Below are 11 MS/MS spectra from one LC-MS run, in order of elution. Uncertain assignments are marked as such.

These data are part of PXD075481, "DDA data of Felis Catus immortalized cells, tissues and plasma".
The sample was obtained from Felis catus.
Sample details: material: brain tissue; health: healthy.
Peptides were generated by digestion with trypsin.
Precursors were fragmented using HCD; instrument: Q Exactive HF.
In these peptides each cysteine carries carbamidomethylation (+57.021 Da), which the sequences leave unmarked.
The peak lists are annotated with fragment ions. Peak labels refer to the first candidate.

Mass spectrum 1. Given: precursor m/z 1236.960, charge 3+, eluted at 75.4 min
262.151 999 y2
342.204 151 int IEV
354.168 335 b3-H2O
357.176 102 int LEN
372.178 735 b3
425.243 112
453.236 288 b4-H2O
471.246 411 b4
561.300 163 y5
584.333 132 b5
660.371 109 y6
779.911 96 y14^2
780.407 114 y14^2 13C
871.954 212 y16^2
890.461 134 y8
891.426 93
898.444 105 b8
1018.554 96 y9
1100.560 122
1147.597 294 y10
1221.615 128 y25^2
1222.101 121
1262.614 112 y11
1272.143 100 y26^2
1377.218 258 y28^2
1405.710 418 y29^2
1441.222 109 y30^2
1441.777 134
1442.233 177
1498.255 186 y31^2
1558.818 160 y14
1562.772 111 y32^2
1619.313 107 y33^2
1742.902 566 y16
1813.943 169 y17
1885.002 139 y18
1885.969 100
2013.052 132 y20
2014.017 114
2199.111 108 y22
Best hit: EIEVLENAGPLTTAAGEGAAAPSPAKDEKTEVALDSR as its M+1 isotope
Confidence: very strong
From protein: Paralemmin-1 (PALM, A0ABI8A3Z7)
Organism: Felis catus
Precursor neutral mass: 3707.858 Da (M+1 peak)
Order not fixed by the main ion series: E1-E3, P10-L11, T13-A15, G16-E17, G18-A19, P22-S23, P24-K26, T30-E31, A33-D35, S36-R37

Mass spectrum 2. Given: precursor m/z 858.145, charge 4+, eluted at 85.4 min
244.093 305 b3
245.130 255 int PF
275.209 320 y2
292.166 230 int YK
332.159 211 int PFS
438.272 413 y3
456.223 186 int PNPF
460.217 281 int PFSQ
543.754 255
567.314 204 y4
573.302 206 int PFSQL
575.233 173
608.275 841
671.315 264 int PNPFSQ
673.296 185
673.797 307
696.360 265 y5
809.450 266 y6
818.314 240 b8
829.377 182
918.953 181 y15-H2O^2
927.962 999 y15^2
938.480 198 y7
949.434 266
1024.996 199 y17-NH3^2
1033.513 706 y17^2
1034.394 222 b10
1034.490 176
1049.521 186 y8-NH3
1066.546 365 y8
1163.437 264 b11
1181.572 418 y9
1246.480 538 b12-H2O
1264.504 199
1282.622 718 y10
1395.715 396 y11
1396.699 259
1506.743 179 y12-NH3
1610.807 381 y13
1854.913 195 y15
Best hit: GDADTKDDSEETVPNPFSQLTDQELEEYKK as its M+1 isotope
Confidence: very strong
From protein: Class II aldolase/adducin N-terminal domain-containing protein (ADD2, A0ABI7XLT3)
Organism: Felis catus
Precursor neutral mass: 3428.551 Da (M+1 peak)
Order not fixed by the main ion series: G1-A3, D4-D8, S9-E10, T12-V13, P14-N15, P16-F17, S18-Q19

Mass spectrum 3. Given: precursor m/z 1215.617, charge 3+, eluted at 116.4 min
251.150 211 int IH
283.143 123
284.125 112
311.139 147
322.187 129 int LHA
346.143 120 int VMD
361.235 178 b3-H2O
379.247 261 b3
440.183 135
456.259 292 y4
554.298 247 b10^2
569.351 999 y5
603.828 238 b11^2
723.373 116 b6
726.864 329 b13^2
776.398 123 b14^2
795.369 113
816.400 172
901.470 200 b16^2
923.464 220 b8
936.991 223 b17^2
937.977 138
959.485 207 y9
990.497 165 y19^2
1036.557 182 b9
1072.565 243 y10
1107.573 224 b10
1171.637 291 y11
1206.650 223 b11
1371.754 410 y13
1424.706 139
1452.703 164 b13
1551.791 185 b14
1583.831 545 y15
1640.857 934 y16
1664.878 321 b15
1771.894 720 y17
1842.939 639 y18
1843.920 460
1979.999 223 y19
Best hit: KIHSQEEALAVMDVLHAMGPDTVVITSSDLPSPR as its M+1 isotope
Confidence: very strong
From protein: Pyridoxal kinase (PDXK, A0ABI7XNQ4)
Organism: Felis catus
Precursor neutral mass: 3643.829 Da (M+1 peak)
Order not fixed by the main ion series: K1-H3, S4-E6, E7-A8, M12-D13, P20-D21, T22-V23, T26-D29, P31-R34

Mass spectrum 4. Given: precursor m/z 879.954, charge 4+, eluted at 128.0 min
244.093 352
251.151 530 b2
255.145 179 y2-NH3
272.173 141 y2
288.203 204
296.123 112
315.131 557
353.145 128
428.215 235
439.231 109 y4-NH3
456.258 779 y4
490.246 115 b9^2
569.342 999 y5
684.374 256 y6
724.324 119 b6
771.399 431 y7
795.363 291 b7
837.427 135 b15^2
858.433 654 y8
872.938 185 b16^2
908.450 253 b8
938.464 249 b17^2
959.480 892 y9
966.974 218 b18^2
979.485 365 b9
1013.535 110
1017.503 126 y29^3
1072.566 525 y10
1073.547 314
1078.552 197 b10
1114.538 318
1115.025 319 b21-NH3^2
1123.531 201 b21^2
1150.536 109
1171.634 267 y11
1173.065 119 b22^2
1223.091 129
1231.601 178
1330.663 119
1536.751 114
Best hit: IHSQEEALAVMDVLHAMGPDTVVITSSDLPSPR as its M+1 isotope
Confidence: very strong
From protein: Pyridoxal kinase (PDXK, A0ABI7XNQ4)
Organism: Felis catus
Precursor neutral mass: 3515.787 Da (M+1 peak)
Order not fixed by the main ion series: I1-H2, S3-Q4, M11-H15, P19-T21, P30-S31, P32-R33

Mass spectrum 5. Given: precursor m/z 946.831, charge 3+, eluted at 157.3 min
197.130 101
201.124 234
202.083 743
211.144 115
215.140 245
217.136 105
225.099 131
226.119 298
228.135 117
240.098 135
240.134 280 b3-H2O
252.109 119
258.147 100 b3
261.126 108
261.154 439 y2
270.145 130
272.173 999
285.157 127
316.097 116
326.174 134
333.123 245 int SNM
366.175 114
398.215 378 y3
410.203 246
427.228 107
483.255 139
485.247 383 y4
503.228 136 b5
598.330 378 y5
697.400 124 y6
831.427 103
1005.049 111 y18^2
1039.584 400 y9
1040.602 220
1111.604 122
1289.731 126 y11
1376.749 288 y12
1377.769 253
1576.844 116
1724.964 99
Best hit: GISNMLDVN(+0.98)GLFSLSHITQLVLSHNK
Confidence: moderate
Next best: GISNMLDVNGLFSLSHITQLVLSHNK as its M+1 isotope (very weak)
A deamidated peptide is hard to tell from a heavier isotope of the unmodified one.
From protein: Disease resistance R13L4/SHOC-2-like LRR domain-containing protein (RSU1, A0ABI7YT75)
Organism: Felis catus
Precursor neutral mass: 2837.471 Da

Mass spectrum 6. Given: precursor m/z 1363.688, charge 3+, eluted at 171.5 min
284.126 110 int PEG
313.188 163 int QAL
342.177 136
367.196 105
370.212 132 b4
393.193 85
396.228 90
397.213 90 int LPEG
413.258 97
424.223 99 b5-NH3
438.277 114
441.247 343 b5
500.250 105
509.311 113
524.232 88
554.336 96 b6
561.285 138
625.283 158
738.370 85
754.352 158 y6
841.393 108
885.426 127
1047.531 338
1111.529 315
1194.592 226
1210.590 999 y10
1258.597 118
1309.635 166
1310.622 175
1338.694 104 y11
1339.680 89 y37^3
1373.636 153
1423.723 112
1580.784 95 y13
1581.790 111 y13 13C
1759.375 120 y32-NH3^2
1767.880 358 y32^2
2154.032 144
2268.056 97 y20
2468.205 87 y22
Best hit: AVAQALPEGLTVEDILSLLGMEN(+0.98)AANQKPPYVSSQYNR as its M+1 isotope
Confidence: very weak
Next best: AVAQALPEGLTVEDILSLLGMENAAN(+0.98)QKPPYVSSQYNR as its M+1 isotope (very weak); AVAQALPEGLTVEDILSLLGMENAANQ(+0.98)KPPYVSSQYNR as its M+1 isotope (very weak)
Precursor neutral mass: 4088.042 Da (M+1 peak)

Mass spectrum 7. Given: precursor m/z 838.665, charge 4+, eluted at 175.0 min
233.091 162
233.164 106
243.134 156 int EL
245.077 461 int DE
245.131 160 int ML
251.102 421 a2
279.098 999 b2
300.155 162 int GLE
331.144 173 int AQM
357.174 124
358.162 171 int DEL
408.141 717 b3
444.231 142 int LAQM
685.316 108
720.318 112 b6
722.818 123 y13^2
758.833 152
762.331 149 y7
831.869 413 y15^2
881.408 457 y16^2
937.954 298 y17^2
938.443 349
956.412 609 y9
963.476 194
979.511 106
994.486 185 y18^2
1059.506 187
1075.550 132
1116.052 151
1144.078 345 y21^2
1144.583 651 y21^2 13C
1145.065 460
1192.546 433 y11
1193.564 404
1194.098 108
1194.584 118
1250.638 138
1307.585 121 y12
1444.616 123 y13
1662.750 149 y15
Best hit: YDELAQMLVGLELLVFAHDHVGHGQSEGER as its M+2 isotope
Confidence: strong
From protein: Serine aminopeptidase S33 domain-containing protein (MGLL, A0ABI7WSU9)
Organism: Felis catus
Precursor neutral mass: 3350.631 Da (M+2 peak)
Order not fixed by the main ion series: Y1-D2, L4-Q6, M7-V9, G10-E12, F16-A17, H20-V21, G22-H23, G24-R30

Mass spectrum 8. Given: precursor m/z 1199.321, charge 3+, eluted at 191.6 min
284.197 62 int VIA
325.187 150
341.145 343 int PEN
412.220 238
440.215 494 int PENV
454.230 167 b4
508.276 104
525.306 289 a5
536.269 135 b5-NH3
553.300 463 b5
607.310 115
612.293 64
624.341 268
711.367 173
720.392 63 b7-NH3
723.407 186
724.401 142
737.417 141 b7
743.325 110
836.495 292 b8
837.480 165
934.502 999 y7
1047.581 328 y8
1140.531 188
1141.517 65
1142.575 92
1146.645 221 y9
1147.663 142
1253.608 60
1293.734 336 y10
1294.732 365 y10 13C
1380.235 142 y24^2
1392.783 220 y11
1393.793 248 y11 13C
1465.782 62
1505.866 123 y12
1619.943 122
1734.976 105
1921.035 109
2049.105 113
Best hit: LPENVIAVPN(+0.98)LSEAVQDADLLVFVIPHQFIHR as its M+1 isotope
Confidence: weak
Next best: LPENVIAVPNLSEAVQ(+0.98)DADLLVFVIPHQFIHR as its M+1 isotope (weak); LPENVIAVPNLSEAVQDADLLVFVIPHQFIHR as its M+2 isotope (very weak)
A deamidated peptide is hard to tell from a heavier isotope of the unmodified one.
From protein: Glycerol-3-phosphate dehydrogenase [NAD(+)] (GPD1L, A0ABI7WYZ4)
Organism: Felis catus
Precursor neutral mass: 3594.941 Da (M+1 peak)

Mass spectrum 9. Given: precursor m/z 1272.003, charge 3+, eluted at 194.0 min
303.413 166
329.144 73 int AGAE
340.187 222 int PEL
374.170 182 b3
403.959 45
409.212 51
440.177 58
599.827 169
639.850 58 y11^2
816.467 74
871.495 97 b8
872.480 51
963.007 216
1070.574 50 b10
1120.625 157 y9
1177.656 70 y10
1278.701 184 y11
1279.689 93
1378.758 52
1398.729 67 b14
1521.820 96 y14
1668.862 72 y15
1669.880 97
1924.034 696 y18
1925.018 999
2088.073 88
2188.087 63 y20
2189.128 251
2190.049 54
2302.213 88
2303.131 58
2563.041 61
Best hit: FPELSLALAQAGAEILTYPSAFGSVTGPAHWEVLLR as its M+2 isotope
Confidence: strong
From protein: CN hydrolase domain-containing protein (NIT1, A0ABI7YAU8)
Organism: Felis catus
Precursor neutral mass: 3812.987 Da (M+2 peak)
Order not fixed by the main ion series: F1-E3, L4-L8, A9-Q10, A11-E14, T17-Y18, P19-A21, G23-V25, P28-R36

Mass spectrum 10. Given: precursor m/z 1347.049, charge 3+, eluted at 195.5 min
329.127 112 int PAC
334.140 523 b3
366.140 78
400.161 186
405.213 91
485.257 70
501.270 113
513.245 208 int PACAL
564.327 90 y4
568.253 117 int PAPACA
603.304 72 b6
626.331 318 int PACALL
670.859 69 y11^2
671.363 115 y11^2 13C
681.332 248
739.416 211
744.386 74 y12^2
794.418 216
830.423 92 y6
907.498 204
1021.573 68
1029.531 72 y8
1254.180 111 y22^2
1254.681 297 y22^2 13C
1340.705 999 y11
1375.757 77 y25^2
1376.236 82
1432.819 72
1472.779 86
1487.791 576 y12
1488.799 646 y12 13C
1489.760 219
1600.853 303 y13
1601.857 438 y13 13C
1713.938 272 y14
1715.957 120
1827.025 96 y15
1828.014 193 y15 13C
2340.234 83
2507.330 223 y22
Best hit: FADVLGLEEEALGSVPAPACALLLLFPLTAQHENFRK as its M+2 isotope
Confidence: strong
From protein: Ubiquitin carboxyl-terminal hydrolase (UCHL1, A0ABI7ZPN9)
Organism: Felis catus
Precursor neutral mass: 4038.125 Da (M+2 peak)
Order not fixed by the main ion series: F1-D3, V4-G6, L7-L12, G13-V15, P16-L22, P27-T29, A30-Q31, H32-E33, N34-K37

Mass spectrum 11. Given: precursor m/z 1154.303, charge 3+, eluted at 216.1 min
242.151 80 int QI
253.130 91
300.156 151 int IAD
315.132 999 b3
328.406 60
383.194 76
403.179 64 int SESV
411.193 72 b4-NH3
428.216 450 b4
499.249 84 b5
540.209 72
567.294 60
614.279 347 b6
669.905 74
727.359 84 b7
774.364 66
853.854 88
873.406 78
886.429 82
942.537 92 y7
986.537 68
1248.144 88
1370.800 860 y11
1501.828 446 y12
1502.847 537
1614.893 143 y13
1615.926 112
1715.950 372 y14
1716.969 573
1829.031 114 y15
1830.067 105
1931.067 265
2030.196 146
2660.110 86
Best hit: DAQIADILSTSESVVTITIMPAFIFEHIIKR as its M+2 isotope
Confidence: strong
From protein: PDZ domain-containing protein (SDCBP, A0ABI7WBG1)
Organism: Felis catus
Precursor neutral mass: 3459.887 Da (M+2 peak)
Order not fixed by the main ion series: D1-Q3, L8-T16, P21-I24, F25-R31